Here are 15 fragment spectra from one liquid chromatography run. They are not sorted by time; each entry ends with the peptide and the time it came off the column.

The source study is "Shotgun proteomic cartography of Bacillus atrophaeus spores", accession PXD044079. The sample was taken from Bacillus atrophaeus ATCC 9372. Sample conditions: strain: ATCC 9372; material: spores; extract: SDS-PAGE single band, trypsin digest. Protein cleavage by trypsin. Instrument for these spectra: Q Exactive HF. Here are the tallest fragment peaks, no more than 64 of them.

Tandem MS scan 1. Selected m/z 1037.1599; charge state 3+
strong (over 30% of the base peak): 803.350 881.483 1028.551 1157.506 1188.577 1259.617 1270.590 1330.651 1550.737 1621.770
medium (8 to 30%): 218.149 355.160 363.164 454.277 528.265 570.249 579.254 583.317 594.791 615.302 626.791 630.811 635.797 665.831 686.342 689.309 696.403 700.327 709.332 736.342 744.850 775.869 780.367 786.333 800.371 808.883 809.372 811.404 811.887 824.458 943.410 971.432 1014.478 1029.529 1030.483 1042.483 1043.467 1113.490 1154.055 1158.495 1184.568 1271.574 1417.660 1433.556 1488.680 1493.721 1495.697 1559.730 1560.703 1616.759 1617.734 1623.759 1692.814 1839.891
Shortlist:
#1 KDGETGTNPEQLFAAGYAAC(+57.02)FGGALEHVAK: 99%
Assigned peaks:
- y2, 218.149
- y4, 454.277
- y5, 583.317
- y6, 696.403
- y8, 824.458
- y9, 881.483
- y10, 1028.551
- y11, 1188.577
- y11^2+, 594.791
- y12, 1259.617
- y13, 1330.651
- y13^2+, 665.831
- y14, 1493.721
- y15, 1550.737
- y15^2+, 775.869
- y16, 1621.770
- y17, 1692.814
- y18, 1839.891
- y22^2+, 1154.055
- b7, 689.309
- b8, 803.350
- b11, 1157.506
- b11^2+, 579.254
- b12, 1270.590
- b12^2+, 635.797
- b13, 1417.660
- b13^2+, 709.332
- b14, 1488.680
- b14^2+, 744.850
- b15, 1559.730
- b15^2+, 780.367
- b16, 1616.759
- b16^2+, 808.883
- b6-H2O, 570.249
- b8-NH3, 786.333
- b12-H2O^2+, 626.791
- b13-H2O^2+, 700.327
- b14-NH3^2+, 736.342
- b16-NH3^2+, 800.371
- int PEQ, 355.160
- int AAGY, 363.164
RT: 109.6 min

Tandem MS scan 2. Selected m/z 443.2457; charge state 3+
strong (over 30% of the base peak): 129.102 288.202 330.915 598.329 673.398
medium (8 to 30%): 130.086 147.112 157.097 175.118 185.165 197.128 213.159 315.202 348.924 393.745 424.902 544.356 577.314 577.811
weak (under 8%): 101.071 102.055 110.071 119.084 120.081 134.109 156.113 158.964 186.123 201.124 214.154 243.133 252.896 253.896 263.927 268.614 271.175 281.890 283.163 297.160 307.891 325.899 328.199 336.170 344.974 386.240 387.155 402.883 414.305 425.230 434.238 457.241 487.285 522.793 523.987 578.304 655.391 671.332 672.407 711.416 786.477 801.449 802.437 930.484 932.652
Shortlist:
#1 GVQLEEGKTAPAK: 99%
Assigned peaks:
- y1, 147.112
- y3, 315.202
- y4, 386.240
- y5, 487.285
- y7, 672.407
- y8, 801.449
- y9, 930.484
- b2, 157.097
- y1-NH3, 130.086
- y2-NH3, 201.124
- y9-NH3^2+, 457.241
- y11-H2O^2+, 577.314
- y11-NH3^2+, 577.811
- a2, 129.102
- Q immonium, 101.071
- E immonium, 102.055
RT: 26.4 min

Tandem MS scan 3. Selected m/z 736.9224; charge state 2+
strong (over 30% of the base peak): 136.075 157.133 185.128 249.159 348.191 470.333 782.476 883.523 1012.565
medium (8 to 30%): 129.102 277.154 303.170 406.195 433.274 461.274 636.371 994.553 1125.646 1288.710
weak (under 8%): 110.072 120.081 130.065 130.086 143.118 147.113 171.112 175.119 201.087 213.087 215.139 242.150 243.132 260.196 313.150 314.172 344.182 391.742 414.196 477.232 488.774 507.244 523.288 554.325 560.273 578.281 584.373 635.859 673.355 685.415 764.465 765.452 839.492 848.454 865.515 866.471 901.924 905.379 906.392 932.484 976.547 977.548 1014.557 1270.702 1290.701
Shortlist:
#1 AIYIETPTNPLLK: 99%
Assigned peaks:
- y1, 147.113
- y2, 260.196
- y4, 470.333
- y5, 584.373
- y7, 782.476
- y7^2+, 391.742
- y8, 883.523
- y9, 1012.565
- y10, 1125.646
- y11, 1288.710
- b2, 185.128
- b3, 348.191
- b4, 461.274
- y1-H2O, 129.102
- y1-NH3, 130.086
- y7-H2O, 764.465
- y7-NH3, 765.452
- y8-H2O, 865.515
- y9-H2O, 994.553
- y10-H2O^2+, 554.325
- y11-H2O, 1270.702
- y11-H2O^2+, 635.859
- b6-H2O, 673.355
- a2, 157.133
- int IE-CO, 215.139
- int IE, 243.132
- int IY-CO, 249.159
- int IY, 277.154
- int PTN, 313.150
- int IET, 344.182
- int YIE, 406.195
- int TPTN, 414.196
- int YIET, 507.244
- int PTNPL, 523.288
- int PTNPLL, 636.371
- Y immonium, 136.075
RT: 103.1 min

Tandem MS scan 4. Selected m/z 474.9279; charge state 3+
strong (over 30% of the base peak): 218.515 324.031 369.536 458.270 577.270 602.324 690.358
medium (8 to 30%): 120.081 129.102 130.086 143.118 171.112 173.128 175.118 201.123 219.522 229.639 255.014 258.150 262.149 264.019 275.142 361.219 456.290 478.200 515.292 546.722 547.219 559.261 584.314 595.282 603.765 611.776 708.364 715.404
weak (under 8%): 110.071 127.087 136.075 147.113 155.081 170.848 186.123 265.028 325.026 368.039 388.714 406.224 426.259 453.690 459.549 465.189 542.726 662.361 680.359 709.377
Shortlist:
#1 EAGHTVIISGPVSR: 99%
Assigned peaks:
- y1, 175.118
- y2, 262.149
- y3, 361.219
- y4, 458.270
- y4^2+, 229.639
- y5, 515.292
- y5^2+, 258.150
- y6, 602.324
- y7, 715.404
- b6, 595.282
- b7, 708.364
- y6-H2O, 584.314
- b5-H2O, 478.200
- b6-H2O, 577.270
- b7-H2O, 690.358
- int GP-CO, 127.087
- int GP, 155.081
- int TV-CO, 173.128
- int TV, 201.123
- H immonium, 110.071
RT: 48.9 min

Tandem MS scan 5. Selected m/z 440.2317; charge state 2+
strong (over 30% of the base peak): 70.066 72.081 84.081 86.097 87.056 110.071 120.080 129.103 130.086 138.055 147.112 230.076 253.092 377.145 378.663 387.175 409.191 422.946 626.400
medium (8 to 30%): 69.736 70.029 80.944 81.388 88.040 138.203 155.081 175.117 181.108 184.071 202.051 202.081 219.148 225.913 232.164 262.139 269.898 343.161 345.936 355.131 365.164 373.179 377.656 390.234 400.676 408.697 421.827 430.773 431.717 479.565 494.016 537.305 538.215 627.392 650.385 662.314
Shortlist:
#1 NDLFKDK: 99%
Assigned peaks:
- y1, 147.112
- y2, 262.139
- y3, 390.234
- y4, 537.305
- y5, 650.385
- b2, 230.076
- b3, 343.161
- y1-H2O, 129.103
- y1-NH3, 130.086
- a1, 87.056
- a2, 202.081
- parent-NH3^2+, 431.717
- K-NH3 immonium, 84.081
- L/I immonium, 86.097
- D immonium, 88.040
- F immonium, 120.080
RT: 28.0 min

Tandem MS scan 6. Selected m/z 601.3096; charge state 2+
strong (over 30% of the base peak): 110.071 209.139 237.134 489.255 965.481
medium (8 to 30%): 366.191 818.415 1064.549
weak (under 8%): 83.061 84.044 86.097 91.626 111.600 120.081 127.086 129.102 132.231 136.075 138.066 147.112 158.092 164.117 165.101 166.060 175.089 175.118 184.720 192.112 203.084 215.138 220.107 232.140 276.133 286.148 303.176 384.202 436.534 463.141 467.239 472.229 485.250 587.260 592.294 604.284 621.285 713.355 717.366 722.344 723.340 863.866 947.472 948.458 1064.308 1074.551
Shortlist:
#1 HVFTIDWAGR: 99%
Assigned peaks:
- y1, 175.118
- y2, 232.140
- y3, 303.176
- y4, 489.255
- y5, 604.284
- y6, 717.366
- y7, 818.415
- y8, 965.481
- y9, 1064.549
- b2, 237.134
- b3, 384.202
- b4, 485.250
- b6, 713.355
- y1-NH3, 158.092
- y3-NH3, 286.148
- y4-NH3, 472.229
- y5-NH3, 587.260
- y8-H2O, 947.472
- y8-NH3, 948.458
- b3-H2O, 366.191
- b4-H2O, 467.239
- a2, 209.139
- int TI, 215.138
- L/I immonium, 86.097
- H immonium, 110.071
- F immonium, 120.081
RT: 79.7 min

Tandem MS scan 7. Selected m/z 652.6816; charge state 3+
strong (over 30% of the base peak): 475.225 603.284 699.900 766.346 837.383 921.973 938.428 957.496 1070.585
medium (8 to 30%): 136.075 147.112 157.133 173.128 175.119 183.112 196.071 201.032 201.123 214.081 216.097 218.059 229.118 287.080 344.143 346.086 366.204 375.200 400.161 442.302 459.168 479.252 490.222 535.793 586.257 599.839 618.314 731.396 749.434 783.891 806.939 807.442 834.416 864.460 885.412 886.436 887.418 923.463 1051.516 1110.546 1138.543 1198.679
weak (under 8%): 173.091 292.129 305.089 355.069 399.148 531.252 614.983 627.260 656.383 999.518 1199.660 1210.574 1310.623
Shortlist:
#1 IDDDVSLKLPELKDAER: 99%
Assigned peaks:
- y1, 175.119
- y3, 375.200
- y4, 490.222
- y5, 618.314
- y6, 731.396
- y6^2+, 366.204
- y8, 957.496
- y8^2+, 479.252
- y9, 1070.585
- y9^2+, 535.793
- y10, 1198.679
- y10^2+, 599.839
- y11^2+, 656.383
- y12^2+, 699.900
- y13^2+, 749.434
- y14^2+, 806.939
- y15^2+, 864.460
- y16^2+, 921.973
- y16^3+, 614.983
- b2, 229.118
- b3, 344.143
- b4, 459.168
- b8, 886.436
- b9, 999.518
- b6-H2O, 627.260
- a2, 201.123
- int DDD, 346.086
- int SLKL, 442.302
- y14^2+ isotope, 807.442
Likely co-fragmented peptide: GC(+57.02)SIINTASITAYQGNER, 3+, precursor 652.31. Ions: b2 218.059, b3 305.089, y4 475.225, y5 603.284, y6 766.346, y7 837.383, y8 938.428, y9 1051.516, y10 1138.543, y12 1310.623
RT: 84.7 min

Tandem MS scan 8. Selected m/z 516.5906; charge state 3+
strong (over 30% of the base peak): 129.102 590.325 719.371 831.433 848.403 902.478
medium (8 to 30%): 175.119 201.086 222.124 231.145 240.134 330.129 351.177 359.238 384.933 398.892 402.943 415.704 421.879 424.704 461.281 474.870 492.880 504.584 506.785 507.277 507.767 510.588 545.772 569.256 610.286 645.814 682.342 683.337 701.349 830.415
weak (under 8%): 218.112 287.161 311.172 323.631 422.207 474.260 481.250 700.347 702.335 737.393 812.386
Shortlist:
#1 EKAEEIEEEARSK: 99%
Assigned peaks:
- y4, 461.281
- y4^2+, 231.145
- y5, 590.325
- y6, 719.371
- y7, 848.403
- y7^2+, 424.704
- y8^2+, 481.250
- y9^2+, 545.772
- y10^2+, 610.286
- y11^2+, 645.814
- b6, 700.347
- y1-H2O, 129.102
- y6-H2O, 701.349
- y6-NH3, 702.335
- y6-H2O^2+, 351.177
- y7-H2O, 830.415
- y7-H2O^2+, 415.704
- b2-H2O, 240.134
- b3-H2O, 311.172
- b5-H2O, 569.256
- b6-H2O, 682.342
- b6-NH3, 683.337
- parent-H2O^3+, 510.588
- int AE, 201.086
- int AEE, 330.129
RT: 28.4 min

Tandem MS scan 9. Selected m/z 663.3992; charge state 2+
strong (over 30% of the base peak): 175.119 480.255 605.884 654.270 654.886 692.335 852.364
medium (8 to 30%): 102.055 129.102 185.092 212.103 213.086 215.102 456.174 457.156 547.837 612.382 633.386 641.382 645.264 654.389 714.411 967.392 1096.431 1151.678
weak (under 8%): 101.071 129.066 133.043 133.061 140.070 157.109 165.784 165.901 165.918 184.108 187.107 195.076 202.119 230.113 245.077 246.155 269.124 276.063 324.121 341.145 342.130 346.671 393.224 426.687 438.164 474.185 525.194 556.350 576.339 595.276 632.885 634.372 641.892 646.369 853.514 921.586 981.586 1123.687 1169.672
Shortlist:
#1 DVLKRPVITER: 99%
Assigned peaks:
- y1, 175.119
- y6, 714.411
- y9^2+, 556.350
- y10^2+, 605.884
- b2, 215.102
- b5, 612.382
- b8, 921.586
- b10, 1151.678
- b10^2+, 576.339
- y1-H2O, 157.109
- y8-NH3, 981.586
- y9-NH3^2+, 547.837
- a2, 187.107
- a10, 1123.687
- parent-H2O^2+, 654.389
- parent-NH3^2+, 654.886
- E immonium, 102.055
Likely co-fragmented peptide: QTEDC(+57.02)PDSFAR, 2+, precursor 663.28. Ions: b2 230.113, y2 246.155, y3 393.224, b4 474.185, y4 480.255, y6 692.335, y7 852.364, y8 967.392, y9 1096.431
RT: 42.0 min

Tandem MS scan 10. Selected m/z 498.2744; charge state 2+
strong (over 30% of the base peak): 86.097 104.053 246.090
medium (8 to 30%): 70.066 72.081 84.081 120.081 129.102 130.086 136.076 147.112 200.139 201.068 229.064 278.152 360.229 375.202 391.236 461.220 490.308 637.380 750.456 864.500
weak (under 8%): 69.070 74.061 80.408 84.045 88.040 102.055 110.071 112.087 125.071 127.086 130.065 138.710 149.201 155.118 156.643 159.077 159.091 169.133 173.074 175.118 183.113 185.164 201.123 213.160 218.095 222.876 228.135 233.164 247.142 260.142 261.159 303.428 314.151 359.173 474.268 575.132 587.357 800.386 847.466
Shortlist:
#1 MNLFVLMK: 99%
Assigned peaks:
- y1, 147.112
- y2, 278.152
- y3, 391.236
- y4, 490.308
- y5, 637.380
- y6, 750.456
- y7, 864.500
- b2, 246.090
- b3, 359.173
- y1-H2O, 129.102
- y1-NH3, 130.086
- y2-H2O, 260.142
- y7-NH3, 847.466
- b2-NH3, 229.064
- a2, 218.095
- int VL-CO, 185.164
- int NL-CO, 200.139
- int VL, 213.160
- int NL, 228.135
- int LF-CO, 233.164
- int FV, 247.142
- int LF, 261.159
- int LFV, 360.229
- int NLF, 375.202
- int NLFV, 474.268
- V immonium, 72.081
- K-NH3 immonium, 84.081
- L/I immonium, 86.097
- M immonium, 104.053
- F immonium, 120.081
RT: 110.6 min

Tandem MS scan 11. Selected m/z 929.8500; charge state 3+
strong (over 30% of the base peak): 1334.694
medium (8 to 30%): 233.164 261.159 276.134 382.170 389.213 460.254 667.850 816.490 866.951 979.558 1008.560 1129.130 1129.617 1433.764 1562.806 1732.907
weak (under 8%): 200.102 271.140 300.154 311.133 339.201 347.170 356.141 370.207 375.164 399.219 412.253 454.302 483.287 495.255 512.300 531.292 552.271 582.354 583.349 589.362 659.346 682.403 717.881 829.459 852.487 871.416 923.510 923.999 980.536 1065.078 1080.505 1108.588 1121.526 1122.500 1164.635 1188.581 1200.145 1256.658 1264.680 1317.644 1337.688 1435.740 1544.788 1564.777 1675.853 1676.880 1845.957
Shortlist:
#1 LFQAAGALGLLGIEVPEEYGGLSLNKK: 99%
Assigned peaks:
- y5, 589.362
- y8, 816.490
- y9, 979.558
- y10, 1108.588
- y12, 1334.694
- y12^2+, 667.850
- y13, 1433.764
- y14, 1562.806
- y16, 1732.907
- y16^2+, 866.951
- y17^2+, 923.510
- y19^2+, 1008.560
- y20^2+, 1065.078
- y22^2+, 1129.130
- y23^2+, 1164.635
- y24^2+, 1200.145
- b2, 261.159
- b3, 389.213
- b4, 460.254
- b5, 531.292
- b7, 659.346
- b9, 829.459
- y12-NH3, 1317.644
- y14-H2O, 1544.788
- a2, 233.164
- int QA, 200.102
- int QAA, 271.140
- int FQ, 276.134
- int GIE, 300.154
- int FQA, 347.170
- int PEE, 356.141
RT: 117.1 min

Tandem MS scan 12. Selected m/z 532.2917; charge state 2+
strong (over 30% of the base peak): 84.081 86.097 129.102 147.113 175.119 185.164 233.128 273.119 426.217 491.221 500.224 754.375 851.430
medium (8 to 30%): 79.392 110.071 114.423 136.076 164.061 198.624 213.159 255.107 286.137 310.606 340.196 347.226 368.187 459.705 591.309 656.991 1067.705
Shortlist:
#1 IVPYNTQTK: 98%
Assigned peaks:
- y1, 147.113
- y5, 591.309
- y6, 754.375
- y7, 851.430
- y7^2+, 426.217
- b2, 213.159
- y1-H2O, 129.102
- a2, 185.164
- K-NH3 immonium, 84.081
- L/I immonium, 86.097
- Y immonium, 136.076
RT: 35.4 min

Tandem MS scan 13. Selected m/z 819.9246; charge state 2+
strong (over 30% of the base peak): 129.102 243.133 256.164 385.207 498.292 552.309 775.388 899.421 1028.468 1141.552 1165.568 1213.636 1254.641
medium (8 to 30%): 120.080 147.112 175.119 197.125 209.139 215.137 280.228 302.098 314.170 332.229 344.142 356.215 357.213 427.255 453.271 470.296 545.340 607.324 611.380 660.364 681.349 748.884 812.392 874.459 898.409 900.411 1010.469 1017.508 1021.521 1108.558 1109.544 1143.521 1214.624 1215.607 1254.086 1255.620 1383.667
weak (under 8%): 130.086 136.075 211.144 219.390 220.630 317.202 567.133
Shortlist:
#1 AAIELIESMEGYGKK: 99%
Assigned peaks:
- y1, 147.112
- y3, 332.229
- y5, 552.309
- y6, 681.349
- y7, 812.392
- y8, 899.421
- y9, 1028.468
- y10, 1141.552
- y11, 1254.641
- y12, 1383.667
- y13^2+, 748.884
- b3, 256.164
- b4, 385.207
- b5, 498.292
- b6, 611.380
- y1-H2O, 129.102
- y1-NH3, 130.086
- y9-H2O, 1010.469
- y14-H2O^2+, 775.388
- a4, 357.213
- a5, 470.296
- int IE-CO, 215.137
- int IE, 243.133
- int AIE, 314.170
- int IEL, 356.215
- int AIEL, 427.255
- Y immonium, 136.075
RT: 95.8 min

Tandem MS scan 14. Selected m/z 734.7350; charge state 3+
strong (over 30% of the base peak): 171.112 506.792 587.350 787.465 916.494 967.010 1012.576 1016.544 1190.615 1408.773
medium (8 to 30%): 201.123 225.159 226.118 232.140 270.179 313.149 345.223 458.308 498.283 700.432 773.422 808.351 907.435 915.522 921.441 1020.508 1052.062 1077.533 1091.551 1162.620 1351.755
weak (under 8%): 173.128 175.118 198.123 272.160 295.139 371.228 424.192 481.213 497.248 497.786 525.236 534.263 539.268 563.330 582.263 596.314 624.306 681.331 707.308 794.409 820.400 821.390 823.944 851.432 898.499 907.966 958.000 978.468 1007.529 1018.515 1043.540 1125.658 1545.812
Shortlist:
#1 VAVTGQTHGPELPQSIELIGR: 99%
Assigned peaks:
- y1, 175.118
- y2, 232.140
- y3, 345.223
- y4, 458.308
- y5, 587.350
- y6, 700.432
- y7, 787.465
- y8, 915.522
- y9, 1012.576
- y9^2+, 506.792
- y10, 1125.658
- y10^2+, 563.330
- y12, 1351.755
- y13, 1408.773
- y14^2+, 773.422
- y15^2+, 823.944
- y18^2+, 967.010
- y19^2+, 1016.544
- y20^2+, 1052.062
- b2, 171.112
- b3, 270.179
- b4, 371.228
- b8, 794.409
- b9, 851.432
- b11, 1077.533
- b11^2+, 539.268
- b12, 1190.615
- y8-NH3, 898.499
- y9-H2O^2+, 497.786
- y9-NH3^2+, 498.283
- y17-NH3^2+, 907.966
- y18-H2O^2+, 958.000
- y19-H2O^2+, 1007.529
- y20-NH3^2+, 1043.540
- a12, 1162.620
- int VT-CO, 173.128
- int PQ-CO, 198.123
- int VT, 201.123
- int PQ, 226.118
- int AVT, 272.160
- int PQS-H2O, 295.139
- int PQS, 313.149
- int GQTH, 424.192
RT: 92.8 min

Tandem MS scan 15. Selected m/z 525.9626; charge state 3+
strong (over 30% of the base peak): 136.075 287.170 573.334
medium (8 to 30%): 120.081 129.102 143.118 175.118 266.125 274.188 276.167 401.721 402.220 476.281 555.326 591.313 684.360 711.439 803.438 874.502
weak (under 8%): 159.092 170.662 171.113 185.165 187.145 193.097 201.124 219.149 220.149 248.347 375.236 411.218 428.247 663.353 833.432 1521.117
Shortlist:
#1 GILKELGYEPTVTR: 99%
Assigned peaks:
- y1, 175.118
- y2, 276.167
- y3, 375.236
- y4, 476.281
- y5, 573.334
- y5^2+, 287.170
- b2, 171.113
- b7, 711.439
- b8, 874.502
- y5-H2O, 555.326
- y6-H2O, 684.360
- a2, 143.118
- int TV, 201.124
- int KELG, 428.247
- Y immonium, 136.075
RT: 79.0 min